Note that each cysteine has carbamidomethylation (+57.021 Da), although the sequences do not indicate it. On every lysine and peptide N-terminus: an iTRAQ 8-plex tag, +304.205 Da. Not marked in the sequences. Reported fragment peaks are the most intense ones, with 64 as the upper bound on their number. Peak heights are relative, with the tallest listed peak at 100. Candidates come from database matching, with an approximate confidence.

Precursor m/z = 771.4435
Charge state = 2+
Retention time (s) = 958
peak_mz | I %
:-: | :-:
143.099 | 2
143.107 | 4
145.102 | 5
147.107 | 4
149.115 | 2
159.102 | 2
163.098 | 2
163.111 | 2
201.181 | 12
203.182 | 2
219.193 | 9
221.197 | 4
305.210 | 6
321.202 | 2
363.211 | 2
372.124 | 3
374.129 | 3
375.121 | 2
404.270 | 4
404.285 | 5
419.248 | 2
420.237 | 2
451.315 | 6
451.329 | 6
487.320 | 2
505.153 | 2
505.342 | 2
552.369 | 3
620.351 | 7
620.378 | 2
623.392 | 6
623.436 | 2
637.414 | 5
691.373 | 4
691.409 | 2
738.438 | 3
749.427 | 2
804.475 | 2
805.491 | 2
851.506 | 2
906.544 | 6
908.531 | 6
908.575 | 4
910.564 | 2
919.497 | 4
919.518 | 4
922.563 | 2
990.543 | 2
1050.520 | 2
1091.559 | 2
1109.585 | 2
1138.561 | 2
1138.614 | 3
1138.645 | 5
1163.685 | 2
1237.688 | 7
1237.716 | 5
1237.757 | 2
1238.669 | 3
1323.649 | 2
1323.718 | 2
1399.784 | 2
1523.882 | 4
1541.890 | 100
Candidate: VTDALN[Deamidated]ATK
ID confidence: highly likely
Also possible: -
Molecular formula: C53[13C]14H116N16[15N]2O22; Mass error: -12.8 ppm; Bond coverage: 7 of 8; Measured neutral mass: 1540.872 Da; Order not fixed by the main ion series: T2-D3
Fragment assignments: 305.210 tag ion; 404.285 b1; 451.315 y1; 487.320 b2-H2O; 552.369 y2; 620.351 b3; 623.392 y3; 738.438 y4; 804.475 b5; 851.506 y5; 919.497 b6; 922.563 y6; 990.543 b7; 1138.614 y8; 1541.890 precursor

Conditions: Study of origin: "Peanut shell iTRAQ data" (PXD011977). Sample organism: Arachis hypogaea. Sample details: run type: fraction series; material: shell; extract: high-pH reversed-phase peptide fraction; itraq channels: mixed treatment conditions. enzyme=trypsin. The data come from TripleTOF 5600.